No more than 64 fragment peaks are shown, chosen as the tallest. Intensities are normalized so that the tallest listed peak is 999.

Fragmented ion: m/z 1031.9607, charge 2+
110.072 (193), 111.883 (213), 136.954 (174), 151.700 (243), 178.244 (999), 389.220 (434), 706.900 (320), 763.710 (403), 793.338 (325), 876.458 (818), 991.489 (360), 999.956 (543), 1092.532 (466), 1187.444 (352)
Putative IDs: {"(+42.01)-M(+15.99)NTDSHNLSEPYNIGGQK": "60%"}
Fragment annotation:
110.072 immonium H
389.220 y4
876.458 y8
999.956 parent-64^2+
1092.532 y10
1187.444 b10

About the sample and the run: The sample: organism: Saccharomyces cerevisiae. The proteins were cleaved with trypsin. Fragmentation was carried out by HCD.